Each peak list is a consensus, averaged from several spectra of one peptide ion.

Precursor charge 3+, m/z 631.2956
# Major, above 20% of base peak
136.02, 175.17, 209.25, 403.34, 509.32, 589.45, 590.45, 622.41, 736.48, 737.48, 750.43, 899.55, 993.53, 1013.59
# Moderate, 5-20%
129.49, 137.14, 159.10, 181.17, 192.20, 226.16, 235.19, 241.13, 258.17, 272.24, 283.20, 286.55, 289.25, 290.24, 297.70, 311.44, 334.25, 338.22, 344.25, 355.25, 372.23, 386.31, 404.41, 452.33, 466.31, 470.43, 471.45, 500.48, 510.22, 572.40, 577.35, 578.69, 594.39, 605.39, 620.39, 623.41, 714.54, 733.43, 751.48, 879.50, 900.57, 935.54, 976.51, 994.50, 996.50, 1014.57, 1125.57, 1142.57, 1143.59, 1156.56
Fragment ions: 175.17 y1 +R, 290.24 y2 +D, 403.34 y3 +L, 589.45 y4 +W, 736.48 y5 +F, 899.55 y6 +Y, 1013.59 y7 +N, 1142.57 y8 +E, 209.25 b2 +AH, 338.22 b3 +E, 452.33 b4 +N, 509.32 b5 +G, 622.41 b6 +L, 750.43 b7 +Q, 879.50 b8 +E, 993.53 b9 +N, 1156.56 b10 +Y, 578.69 b10^2+, 272.24 y2-H2O, 386.31 y3-NH3, 996.50 y7-NH3, 1125.57 y8-NH3, 192.20 b2-NH3, 605.39 b6-NH3, 733.43 b7-NH3, 976.51 b9-NH3, 181.17 a2, 594.39 a6, 136.02 imm. Y, 159.10 imm. W, 404.41 y3 isotope, 510.22 b5 isotope, 590.45 y4 isotope, 623.41 b6 isotope, 737.48 y5 isotope, 751.48 b7 isotope, 900.57 y6 isotope, 994.50 b9 isotope, 1014.57 y7 isotope, 1143.59 y8 isotope
Sequence: AHENGLQENYFWLDR
Confidence: near certain
Modified residues: none; Bond coverage: 13 of 14

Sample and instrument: The analysed material came from Zea mays. The experiment used HCD for fragmentation. The fragment scans are low resolution (about ±0.5 m/z).